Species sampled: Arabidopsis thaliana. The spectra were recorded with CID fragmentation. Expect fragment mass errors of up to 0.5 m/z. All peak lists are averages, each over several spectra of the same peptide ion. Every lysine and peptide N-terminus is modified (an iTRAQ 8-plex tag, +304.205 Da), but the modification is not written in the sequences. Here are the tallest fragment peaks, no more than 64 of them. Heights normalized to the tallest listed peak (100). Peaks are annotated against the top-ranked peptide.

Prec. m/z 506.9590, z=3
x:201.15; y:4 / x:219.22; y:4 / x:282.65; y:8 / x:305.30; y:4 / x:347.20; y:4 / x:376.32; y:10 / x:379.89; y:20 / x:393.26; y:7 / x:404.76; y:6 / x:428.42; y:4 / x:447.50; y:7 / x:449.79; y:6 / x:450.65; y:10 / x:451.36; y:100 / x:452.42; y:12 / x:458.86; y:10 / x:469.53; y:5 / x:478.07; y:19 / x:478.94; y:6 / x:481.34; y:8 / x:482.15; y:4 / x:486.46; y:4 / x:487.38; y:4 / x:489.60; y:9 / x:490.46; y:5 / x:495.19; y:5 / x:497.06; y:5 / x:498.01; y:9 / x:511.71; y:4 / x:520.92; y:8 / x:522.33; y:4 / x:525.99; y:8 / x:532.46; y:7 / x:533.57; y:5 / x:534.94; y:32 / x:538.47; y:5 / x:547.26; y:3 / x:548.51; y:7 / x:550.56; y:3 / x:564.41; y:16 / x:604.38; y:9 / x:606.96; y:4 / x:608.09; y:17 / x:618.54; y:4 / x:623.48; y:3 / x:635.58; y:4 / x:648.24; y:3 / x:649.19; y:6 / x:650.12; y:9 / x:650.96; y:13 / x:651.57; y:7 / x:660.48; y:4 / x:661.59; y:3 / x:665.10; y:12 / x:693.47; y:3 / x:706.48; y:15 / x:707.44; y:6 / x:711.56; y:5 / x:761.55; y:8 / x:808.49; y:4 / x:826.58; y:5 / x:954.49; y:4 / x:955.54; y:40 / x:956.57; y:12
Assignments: {"451.36": "y1", "564.41": "y2", "486.46": "y5++", "376.32": "b1", "548.51": "b3", "711.56": "b4", "826.58": "b5", "955.54": "b6", "534.94": "b7++", "452.42": "y1 isotope", "956.57": "b6 isotope"}
Likeliest peptide: AATYDEIK, probability 99%
PTMs: only the fixed ones | Elemental formula: C54[13C]14H111N15[15N]2O21 | Calculated mass: 1517.8551 Da | Explained intensity: 41% | Residues whose order the peaks leave open: A2-T3